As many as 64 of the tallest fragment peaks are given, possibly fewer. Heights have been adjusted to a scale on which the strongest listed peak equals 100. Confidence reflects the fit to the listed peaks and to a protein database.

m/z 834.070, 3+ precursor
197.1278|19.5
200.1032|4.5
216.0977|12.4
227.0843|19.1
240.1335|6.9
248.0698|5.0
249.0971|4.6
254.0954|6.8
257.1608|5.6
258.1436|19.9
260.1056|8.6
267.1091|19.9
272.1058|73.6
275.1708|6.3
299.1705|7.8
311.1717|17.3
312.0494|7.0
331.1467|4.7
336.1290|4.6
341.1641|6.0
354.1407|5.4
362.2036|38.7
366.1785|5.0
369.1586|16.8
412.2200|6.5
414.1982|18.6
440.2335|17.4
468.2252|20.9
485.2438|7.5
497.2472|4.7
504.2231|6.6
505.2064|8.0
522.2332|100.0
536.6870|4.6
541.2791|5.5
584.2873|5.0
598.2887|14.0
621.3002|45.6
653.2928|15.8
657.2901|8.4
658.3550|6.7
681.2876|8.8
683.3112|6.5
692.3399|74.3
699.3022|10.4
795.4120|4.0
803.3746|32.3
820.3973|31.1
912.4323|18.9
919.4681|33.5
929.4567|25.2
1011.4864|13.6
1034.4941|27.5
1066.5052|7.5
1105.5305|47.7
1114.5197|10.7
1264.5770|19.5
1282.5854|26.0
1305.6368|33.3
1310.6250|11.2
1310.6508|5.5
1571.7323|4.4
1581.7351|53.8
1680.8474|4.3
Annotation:
PV internal 197.1278
QA internal 200.1032
NT internal 216.0977
C[+57.0215]S internal 248.0698
HE-H2O internal 249.0971
b2-H2O 254.0954
y2-H2O 257.1608
y2-NH3 258.1436
VC[+57.0215] internal 260.1056
HE internal 267.1091
b2 272.1058
y2 275.1708
VQA internal 299.1705
PVN internal 311.1717
HES-H2O internal 336.1290
a3 341.1641
HES internal 354.1407
y3 362.2036
VHE internal 366.1785
b3 369.1586
PVNT internal 412.2200
ADVQ internal 414.1982
a4 440.2335
b4 468.2252
y4-H2O 504.2231
y4-NH3 505.2064
y4 522.2332
b10²⁺ 598.2887
y5 621.3002
PVNTFV internal 658.3550
b6 683.3112
y6 692.3399
y7-NH3 803.3746
y7 820.3973
b8-NH3 912.4323
y8 919.4681
b8 929.4567
y9 1034.4941
b9 1066.5052
y10 1105.5305
b11-H2O 1264.5770
b11 1282.5854
y12 1305.6368
y14 1571.7323
b14 1581.7351
Best hit: C[+39.9949]KPVNTFVHESLADVQAVC[+57.0215]SQK - 75%

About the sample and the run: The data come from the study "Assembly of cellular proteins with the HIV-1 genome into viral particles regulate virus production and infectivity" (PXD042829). The origin of the sample is Homo sapiens. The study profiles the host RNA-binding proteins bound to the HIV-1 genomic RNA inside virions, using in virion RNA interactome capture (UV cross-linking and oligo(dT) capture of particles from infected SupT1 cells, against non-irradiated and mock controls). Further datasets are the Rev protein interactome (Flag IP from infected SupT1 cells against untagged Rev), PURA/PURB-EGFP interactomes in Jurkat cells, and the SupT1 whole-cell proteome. Sample details: strain: SupT1; material: virion RNA interactome capture eluate (oligo(dT) capture of purified viral particles). The proteins were cleaved with trypsin. Spectra were acquired on Q Exactive. The software merged each recognised isotope cluster into one peak at charge 1.